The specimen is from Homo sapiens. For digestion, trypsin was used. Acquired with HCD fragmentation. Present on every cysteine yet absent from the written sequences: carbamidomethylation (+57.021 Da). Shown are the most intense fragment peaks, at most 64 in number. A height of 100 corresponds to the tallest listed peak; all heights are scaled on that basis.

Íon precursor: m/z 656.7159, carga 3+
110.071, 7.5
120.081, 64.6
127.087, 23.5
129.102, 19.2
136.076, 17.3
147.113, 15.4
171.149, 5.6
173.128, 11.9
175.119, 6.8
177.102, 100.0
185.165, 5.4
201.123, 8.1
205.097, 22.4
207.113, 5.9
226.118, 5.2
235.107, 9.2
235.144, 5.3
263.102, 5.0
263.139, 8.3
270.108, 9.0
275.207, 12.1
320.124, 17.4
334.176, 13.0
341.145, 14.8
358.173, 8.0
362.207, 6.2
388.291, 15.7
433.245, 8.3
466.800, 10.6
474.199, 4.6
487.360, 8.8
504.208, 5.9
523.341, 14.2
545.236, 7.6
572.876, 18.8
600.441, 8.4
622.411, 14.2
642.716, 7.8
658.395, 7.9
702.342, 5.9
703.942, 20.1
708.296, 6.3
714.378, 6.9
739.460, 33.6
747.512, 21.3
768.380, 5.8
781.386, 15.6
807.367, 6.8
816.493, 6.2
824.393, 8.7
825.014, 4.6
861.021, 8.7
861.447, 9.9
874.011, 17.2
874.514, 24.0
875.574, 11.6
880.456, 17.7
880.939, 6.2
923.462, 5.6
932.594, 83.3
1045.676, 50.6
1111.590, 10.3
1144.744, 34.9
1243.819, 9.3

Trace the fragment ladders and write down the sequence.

The neutral mass is 1967.126 Da for the 3+ precursor at m/z 656.7159.

y ladder from the C-terminus, baseline water + proton = 19.018:
y1 147.113: +128.095 = K
y2 275.207: +128.094 = K
y3 388.291: +113.084 = L/I
y4 487.360: +99.069 = V
y5 600.441: +113.081 = L/I
y6 747.512: +147.071 = F
y7 875.574: +128.062 = Q
y8 932.594: +57.020 = G
y9 1045.676: +113.082 = L/I
y10 1144.744: +99.068 = V
y11 1243.819: +99.075 = V
From the last y ion to the whole peptide (MH+): 724.31 = an unassigned stretch

From a start of one proton (1.007), the b ions read from the N-terminal end:
b? 824.393: +823.386 = an unassigned stretch
b? 923.462: +99.069 = V

From these steps alone: <724.31>VVLGQFLVLKK. L = Leu or Ile.

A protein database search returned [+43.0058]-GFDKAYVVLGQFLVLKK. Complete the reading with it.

724.31 Da is [+43.0058]-GFDKAY, whose residues add up to 724.318.
Total: 1967.124 Da calculated, 1967.126 Da from the precursor.

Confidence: 90%
Runners-up: GFDK[+43.0058]AYVVLGQFLVLKK [10%]
Matched peaks (best match): 932.594 y8, 120.081 immonium F, 1045.676 y9, 1144.744 y10, 739.460 y13(2+), 747.512 y6, 703.942 y12(2+), 129.102 y1-H2O, 572.876 y10(2+), 136.076 immonium Y, 388.291 y3, 147.113 y1, 523.341 y9(2+), 622.411 y11(2+), 334.176 int(AYV), 275.207 y2, 875.574 y7, 466.800 y8(2+), 1243.819 y11, 235.107 int(AY), 487.360 y4, 824.393 b7, 861.021 y15(2+), 600.441 y5, 433.245 int(AYVV), 263.139 int(YV), 545.236 b5-NH3, 807.367 b7-NH3, 708.296 b6-NH3, 362.207 int(YVV), 207.113 int(AY-CO), 923.462 b8, 235.144 int(YV-CO), 263.102 int(FD), 474.199 b4-NH3